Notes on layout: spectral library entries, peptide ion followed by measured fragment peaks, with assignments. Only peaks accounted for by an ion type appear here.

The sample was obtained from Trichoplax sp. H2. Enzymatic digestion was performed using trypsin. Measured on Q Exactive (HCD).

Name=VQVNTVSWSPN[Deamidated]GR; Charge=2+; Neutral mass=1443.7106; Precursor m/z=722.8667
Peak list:
1. 175.118  251 [y1]
2. 211.107  269 [b2-17]
3. 228.134  999 [b2]
4. 232.140  338 [y2]
5. 297.156  67 [int(VNT-18)]
6. 315.167  79 [int(VNT)]
7. 444.223  86 [y4]
8. 531.244  180 [y5]
9. 804.359  258 [y7]
10. 903.430  92 [y8]
11. 904.426  106 [y8 iso1]
12. 1118.510  247 [y10]
13. 1217.570  255 [y11]
Certainty: good, 90%

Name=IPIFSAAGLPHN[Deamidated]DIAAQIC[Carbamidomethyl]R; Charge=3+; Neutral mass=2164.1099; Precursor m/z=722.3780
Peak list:
1. 175.119  99 [y1]
2. 183.149  999 [a2]
3. 207.124  63 [int(PH-28)]
4. 211.144  800 [b2]
5. 235.119  158 [int(PH)]
6. 324.228  87 [b3]
7. 358.213  148 [int(PIF)]
8. 445.245  51 [int(PIFS)]
9. 576.292  54 [y4]
10. 599.785  108 [y10^2]
11. 639.306  49 [y11-18^2]
12. 648.310  616 [y11^2]
13. 684.681  131 [y19^3]
14. 685.015  190 [y19^3 iso1]
15. 718.366  99 [y6]
16. 733.368  101 [y13^2]
17. 757.422  49 [b8]
18. 768.879  118 [y14^2]
19. 804.398  65 [y15^2]
20. 804.902  77 [y15^2 iso1]
21. 831.447  118 [y7]
22. 847.917  180 [y16^2]
23. 921.448  489 [y17^2]
24. 946.473  172 [y8]
25. 977.987  138 [y18^2]
26. 1026.510  51 [y19^2]
27. 1027.009  86 [y19^2 iso1]
28. 1061.501  286 [y9]
29. 1198.563  71 [y10]
30. 1295.614  412 [y11]
Certainty: firm, 99%